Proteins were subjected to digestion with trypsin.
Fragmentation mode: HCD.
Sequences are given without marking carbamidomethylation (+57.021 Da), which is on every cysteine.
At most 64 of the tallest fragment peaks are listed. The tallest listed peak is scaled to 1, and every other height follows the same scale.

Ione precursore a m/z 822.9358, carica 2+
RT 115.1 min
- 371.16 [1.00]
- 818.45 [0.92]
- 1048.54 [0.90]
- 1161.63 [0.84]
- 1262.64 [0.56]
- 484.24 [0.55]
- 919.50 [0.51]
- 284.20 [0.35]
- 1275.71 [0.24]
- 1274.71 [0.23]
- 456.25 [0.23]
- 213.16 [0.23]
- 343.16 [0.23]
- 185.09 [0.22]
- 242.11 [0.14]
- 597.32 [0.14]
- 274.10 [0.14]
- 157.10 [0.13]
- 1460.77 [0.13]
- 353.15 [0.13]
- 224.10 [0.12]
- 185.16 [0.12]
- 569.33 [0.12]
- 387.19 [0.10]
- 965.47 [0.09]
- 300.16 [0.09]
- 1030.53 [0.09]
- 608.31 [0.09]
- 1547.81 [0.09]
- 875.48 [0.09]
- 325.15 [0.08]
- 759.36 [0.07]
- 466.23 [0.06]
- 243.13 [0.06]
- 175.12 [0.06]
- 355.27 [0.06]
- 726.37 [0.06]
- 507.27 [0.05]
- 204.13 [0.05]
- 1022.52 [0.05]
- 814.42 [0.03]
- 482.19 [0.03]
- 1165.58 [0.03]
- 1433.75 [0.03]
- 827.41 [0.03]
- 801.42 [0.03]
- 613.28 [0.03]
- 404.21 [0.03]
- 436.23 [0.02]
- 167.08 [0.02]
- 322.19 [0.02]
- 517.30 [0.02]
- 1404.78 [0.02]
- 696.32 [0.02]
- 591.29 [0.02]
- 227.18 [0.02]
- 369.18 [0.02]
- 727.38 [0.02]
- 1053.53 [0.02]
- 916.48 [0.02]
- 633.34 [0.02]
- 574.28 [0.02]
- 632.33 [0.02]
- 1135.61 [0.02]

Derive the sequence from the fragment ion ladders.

Precursor: m/z 822.9358; charge: 2+; neutral mass: 1643.857 Da.

Take water plus a proton (19.018) as the start and read the y series from the C-terminus:
y1 175.12: +156.10 = R
y2 322.19: +147.07 = F
y3 436.23: +114.04 = N
y4 507.27: +71.04 = A
y5 608.31: +101.04 = T
y7 818.45: +210.14 = a gap (could be L/I + P, in either order)
y8 919.50: +101.05 = T
y9 1048.54: +129.04 = E
y10 1161.63: +113.09 = L/I
y11 1274.71: +113.08 = L/I
y(n) 1460.77: +186.06 = a gap (could be W, or A + D, or E + G, in either order)
y(n) 1547.81: +87.04 = S
From the last y ion to the intact peptide (MH+): 97.05 = P

The b-ion series, read from the N-terminus, with a start of 1.007 (one proton):
b2 185.09: +184.08 = a gap (could be P + S, in either order)
b3 242.11: +57.02 = G
b4 371.16: +129.05 = E
b5 484.24: +113.08 = L/I
b6 597.32: +113.08 = L/I
b7 726.37: +129.05 = E
b8 827.41: +101.04 = T

The steps fix PSGELLET[210.14 Da]TANFR, where a mass stands for residues that they leave open. Read L as L or I.

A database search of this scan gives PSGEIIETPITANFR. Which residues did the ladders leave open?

PI weighs 210.137, for the gap of 210.14.
Total: 1643.852 Da calculated, 1643.857 Da from the precursor.

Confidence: very high, 99%
Peak assignments: 175.12 -> y1, 322.19 -> y2, 436.23 -> y3, 507.27 -> y4, 608.31 -> y5, 818.45 -> y7, 919.50 -> y8, 1048.54 -> y9, 1161.63 -> y10, 1274.71 -> y11, 1460.77 -> y13, 1547.81 -> y14, 185.09 -> b2, 242.11 -> b3, 371.16 -> b4, 484.24 -> b5, 597.32 -> b6, 726.37 -> b7, 827.41 -> b8, 591.29 -> y5-17, 1030.53 -> y9-18, 167.08 -> b2-18, 224.10 -> b3-18, 353.15 -> b4-18, 466.23 -> b5-18, 157.10 -> a2, 343.16 -> a4, 456.25 -> a5, 569.33 -> a6, 814.42 -> parent-17(2+), 227.18 -> int. II, 243.13 -> int. EI, 274.10 -> int. SGE, 300.16 -> int. GEI, 387.19 -> int. SGEI, 1275.71 -> y11 iso1